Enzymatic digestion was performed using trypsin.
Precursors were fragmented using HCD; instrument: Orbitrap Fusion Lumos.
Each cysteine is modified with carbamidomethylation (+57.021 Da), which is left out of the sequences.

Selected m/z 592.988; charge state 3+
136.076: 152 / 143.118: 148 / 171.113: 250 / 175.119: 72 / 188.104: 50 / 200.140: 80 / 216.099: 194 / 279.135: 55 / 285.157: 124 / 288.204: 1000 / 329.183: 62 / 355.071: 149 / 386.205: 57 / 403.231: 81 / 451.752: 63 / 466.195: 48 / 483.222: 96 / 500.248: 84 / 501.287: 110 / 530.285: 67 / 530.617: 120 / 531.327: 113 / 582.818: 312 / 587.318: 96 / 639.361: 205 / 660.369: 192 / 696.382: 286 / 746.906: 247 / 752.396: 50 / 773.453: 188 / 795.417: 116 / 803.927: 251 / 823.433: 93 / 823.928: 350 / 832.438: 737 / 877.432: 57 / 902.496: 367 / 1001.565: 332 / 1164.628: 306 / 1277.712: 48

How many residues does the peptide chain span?
15 residues.

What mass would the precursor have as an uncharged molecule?
Applying (m/z − 1.00728) × 3 yields 1775.942 Da.

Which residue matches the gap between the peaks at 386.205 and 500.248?
Delta = 114.043; match: asparagine (N) (residue mass 114.043).

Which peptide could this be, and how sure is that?
LGNTNLYVEIEKDLR 99%

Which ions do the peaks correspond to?
- 175.12: y1+
- 288.20: y2+
- 403.23: y3+
- 531.33: y4+
- 660.37: y5+
- 773.45: y6+
- 902.50: y7+
- 451.75: y7++
- 1001.57: y8+
- 501.29: y8++
- 1164.63: y9+
- 582.82: y9++
- 1277.71: y10+
- 639.36: y10++
- 696.38: y11++
- 746.91: y12++
- 803.93: y13++
- 832.44: y14++
- 171.11: b2+
- 285.16: b3+
- 386.21: b4+
- 500.25: b5+
- 795.42: y13-NH3++
- 823.43: y14-H2O++
- 823.93: y14-NH3++
- 483.22: b5-NH3+
- 143.12: a2+
- 587.32: precursor-NH3+++
- 188.10: NT-CO internal
- 216.10: NT internal
- 329.18: TNL internal
- 136.08: immonium Y

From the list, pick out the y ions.
y1, y2, y3, y4, y5, y6, y7, y8, y9, y10, y11, y12, y13 and y14.

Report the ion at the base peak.
m/z 288.204 represents y2+, namely the last 2 residues (LR), charge 1+.

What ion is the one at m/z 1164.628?
The peak at m/z 1164.628 comes from y9+, that is, the last 9 residues (YVEIEKDLR), charge 1+.